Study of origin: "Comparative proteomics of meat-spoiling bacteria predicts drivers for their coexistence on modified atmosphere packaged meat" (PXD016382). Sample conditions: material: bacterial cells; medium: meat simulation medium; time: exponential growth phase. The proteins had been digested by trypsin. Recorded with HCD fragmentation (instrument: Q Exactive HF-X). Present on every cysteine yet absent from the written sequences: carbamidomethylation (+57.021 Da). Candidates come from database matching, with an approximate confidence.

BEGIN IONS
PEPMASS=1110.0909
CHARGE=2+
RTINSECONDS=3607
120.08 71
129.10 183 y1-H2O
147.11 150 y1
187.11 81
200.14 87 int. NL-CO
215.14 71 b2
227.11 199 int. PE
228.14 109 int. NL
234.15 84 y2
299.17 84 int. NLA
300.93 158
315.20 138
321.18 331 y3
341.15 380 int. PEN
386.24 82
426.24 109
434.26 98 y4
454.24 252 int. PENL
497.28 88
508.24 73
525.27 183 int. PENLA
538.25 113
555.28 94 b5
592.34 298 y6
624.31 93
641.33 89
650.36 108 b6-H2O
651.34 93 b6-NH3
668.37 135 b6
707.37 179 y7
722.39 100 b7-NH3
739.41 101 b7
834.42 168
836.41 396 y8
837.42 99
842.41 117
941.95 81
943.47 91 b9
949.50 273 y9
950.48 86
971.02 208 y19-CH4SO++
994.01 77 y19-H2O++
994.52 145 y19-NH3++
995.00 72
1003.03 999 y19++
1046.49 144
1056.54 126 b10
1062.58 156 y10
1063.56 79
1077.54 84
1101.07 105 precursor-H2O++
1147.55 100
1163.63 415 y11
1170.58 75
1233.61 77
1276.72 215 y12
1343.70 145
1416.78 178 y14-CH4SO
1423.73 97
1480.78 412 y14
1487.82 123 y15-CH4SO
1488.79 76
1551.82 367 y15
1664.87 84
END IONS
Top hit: LTPENLAGM[Oxidation]ITLIEDGTISSK
Reliability: secure, 99%
Modifications: oxidation on M9
Elemental formula: C95H163N23O35S
Calculated mass: 2218.1403 Da
Explained intensity: 74%
Bond coverage: 15 of 20
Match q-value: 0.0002
Protein: Aspartyl/glutamyl-tRNA(Asn/Gln) amidotransferase subunit B (gatB, A0AAW9JTS0)
Position in protein: 365-385
Species: Carnobacterium maltaromaticum
Precursor neutral mass: 2218.167 Da
Order not fixed by the main ion series: L1-T2, P3-N5, G8-M9, G16-T17